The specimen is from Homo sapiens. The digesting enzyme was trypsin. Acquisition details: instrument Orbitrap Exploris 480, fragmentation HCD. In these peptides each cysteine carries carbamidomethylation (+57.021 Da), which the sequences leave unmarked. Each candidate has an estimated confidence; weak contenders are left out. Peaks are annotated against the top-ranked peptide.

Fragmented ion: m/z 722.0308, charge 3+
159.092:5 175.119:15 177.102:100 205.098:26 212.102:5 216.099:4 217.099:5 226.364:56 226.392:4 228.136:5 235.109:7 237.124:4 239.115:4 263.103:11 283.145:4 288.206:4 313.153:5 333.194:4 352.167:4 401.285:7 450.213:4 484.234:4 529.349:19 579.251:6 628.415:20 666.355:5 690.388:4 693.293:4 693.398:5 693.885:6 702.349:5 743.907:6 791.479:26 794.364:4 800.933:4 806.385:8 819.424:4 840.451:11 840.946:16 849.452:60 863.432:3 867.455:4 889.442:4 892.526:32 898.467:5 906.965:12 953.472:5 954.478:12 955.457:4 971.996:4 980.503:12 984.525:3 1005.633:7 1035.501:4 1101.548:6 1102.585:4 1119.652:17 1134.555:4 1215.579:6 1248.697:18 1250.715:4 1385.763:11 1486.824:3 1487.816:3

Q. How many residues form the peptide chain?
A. Number of residues: 18.

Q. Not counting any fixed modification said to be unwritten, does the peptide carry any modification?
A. Nope.

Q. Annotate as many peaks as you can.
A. y1 = 175.12, y2 = 288.21, y3 = 401.29, y4 = 529.35, y5 = 628.42, y6 = 791.48, y7 = 892.53, y9 = 1119.65, y10 = 1248.70, y11 = 1385.76, y12 = 1486.82, y12++ = 743.91, y13++ = 800.93, y14++ = 849.45, y15++ = 906.97, y16++ = 980.50, b2 = 205.10, b3 = 352.17, y14-H2O++ = 840.45, y14-NH3++ = 840.95, y16-NH3++ = 972.00, a2 = 177.10, int PN = 212.10, int NT = 216.10, int NL = 228.14, int FD-CO = 235.11, int TH = 239.12, int FD = 263.10, int PNT = 313.15, int PNTH = 450.21, int PNTHE = 579.25, int PNTHEN = 693.29, y12 isotope = 1487.82

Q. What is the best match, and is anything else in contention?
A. GFFDPNTHENLTYVQLLR (prob. 0.99)

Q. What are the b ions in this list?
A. b2 and b3.

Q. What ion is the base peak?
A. That peak, m/z 177.102, is a2: the first 2 residues (GF), charge 1+, minus CO.

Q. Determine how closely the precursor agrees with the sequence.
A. The calculated value is m/z 722.0322, and the resulting error is -2.0 ppm.

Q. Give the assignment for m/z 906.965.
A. The peak at m/z 906.965 is assigned to y15++, which represents the last 15 residues (DPNTHENLTYVQLLR), charge 2+.